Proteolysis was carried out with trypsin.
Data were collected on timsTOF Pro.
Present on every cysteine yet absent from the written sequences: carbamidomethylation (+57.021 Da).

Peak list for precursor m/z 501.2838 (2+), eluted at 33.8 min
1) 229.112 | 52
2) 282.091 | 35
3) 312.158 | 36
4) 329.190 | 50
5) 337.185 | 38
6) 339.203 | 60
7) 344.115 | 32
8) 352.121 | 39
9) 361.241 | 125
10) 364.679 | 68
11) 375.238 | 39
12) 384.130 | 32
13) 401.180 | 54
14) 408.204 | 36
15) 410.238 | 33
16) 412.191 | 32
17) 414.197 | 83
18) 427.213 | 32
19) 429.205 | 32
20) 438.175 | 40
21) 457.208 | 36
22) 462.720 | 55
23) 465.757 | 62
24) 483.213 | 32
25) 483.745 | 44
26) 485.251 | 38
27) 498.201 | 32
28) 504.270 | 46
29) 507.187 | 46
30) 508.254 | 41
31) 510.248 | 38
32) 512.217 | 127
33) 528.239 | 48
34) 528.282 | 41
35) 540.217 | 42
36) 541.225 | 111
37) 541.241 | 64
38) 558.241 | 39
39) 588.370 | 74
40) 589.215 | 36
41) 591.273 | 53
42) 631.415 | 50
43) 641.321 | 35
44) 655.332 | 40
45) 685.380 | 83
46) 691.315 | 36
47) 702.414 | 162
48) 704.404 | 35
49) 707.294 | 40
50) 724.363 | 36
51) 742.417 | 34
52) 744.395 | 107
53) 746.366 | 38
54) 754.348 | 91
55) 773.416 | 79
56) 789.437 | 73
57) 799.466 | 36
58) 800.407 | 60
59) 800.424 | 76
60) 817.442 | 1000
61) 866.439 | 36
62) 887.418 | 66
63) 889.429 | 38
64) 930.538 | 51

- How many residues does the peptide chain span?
  Number of residues: 9.

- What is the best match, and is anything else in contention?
  ALDNNITIK
Est. probability: 99%

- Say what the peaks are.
  361.24 y3 | 414.20 b4 | 528.24 b5 | 588.37 y5 | 641.32 b6 | 685.38 y6-NH3 | 702.41 y6 | 724.36 b7-H2O | 800.41 y7-NH3 | 817.44 y7 | 930.54 y8

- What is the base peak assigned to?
  At m/z 817.442 the ion is y7, which denotes the last 7 residues (DNNITIK), charge 1+.

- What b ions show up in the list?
  b4, b5 and b6.